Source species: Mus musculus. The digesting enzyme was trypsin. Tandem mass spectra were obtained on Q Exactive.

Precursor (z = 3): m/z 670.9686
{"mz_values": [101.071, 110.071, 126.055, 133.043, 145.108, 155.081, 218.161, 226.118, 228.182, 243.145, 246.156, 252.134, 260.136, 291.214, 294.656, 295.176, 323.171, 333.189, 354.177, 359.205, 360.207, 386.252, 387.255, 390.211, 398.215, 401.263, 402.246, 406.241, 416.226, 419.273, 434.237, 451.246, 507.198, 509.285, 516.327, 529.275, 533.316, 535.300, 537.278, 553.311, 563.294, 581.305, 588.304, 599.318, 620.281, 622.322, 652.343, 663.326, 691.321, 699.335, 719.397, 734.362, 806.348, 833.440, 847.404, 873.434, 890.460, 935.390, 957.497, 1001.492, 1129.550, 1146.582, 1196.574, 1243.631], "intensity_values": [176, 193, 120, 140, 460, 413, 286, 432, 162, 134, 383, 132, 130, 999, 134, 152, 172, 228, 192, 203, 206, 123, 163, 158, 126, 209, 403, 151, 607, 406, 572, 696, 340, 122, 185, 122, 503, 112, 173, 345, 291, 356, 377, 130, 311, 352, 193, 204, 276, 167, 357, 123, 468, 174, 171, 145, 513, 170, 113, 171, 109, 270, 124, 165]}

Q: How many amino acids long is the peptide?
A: Peptide length = 14 residues.

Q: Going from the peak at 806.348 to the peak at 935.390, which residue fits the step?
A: gap=129.042; residue=glutamate (E); residue mass=129.043

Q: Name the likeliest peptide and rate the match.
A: [iTRAQ4plex]-DSC[Carbamidomethyl]LADETQMQHC[Carbamidomethyl]K[iTRAQ4plex] (99%)

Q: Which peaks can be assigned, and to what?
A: 101.071 immonium Q; 110.071 immonium H; 133.043 immonium C(cam); 145.108 intact tag; 260.136 b1; 291.214 y1; 294.656 y3++; 451.246 y2; 507.198 b3; 588.304 y3; 620.281 b4; 663.326 a5; 691.321 b5; 699.335 y4-NH3; 806.348 b6; 847.404 y5; 935.390 b7

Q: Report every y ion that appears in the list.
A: y1, y2, y3 and y5.

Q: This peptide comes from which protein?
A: Beta-defensin (Defb23, Q30KP0), residues 36 to 49.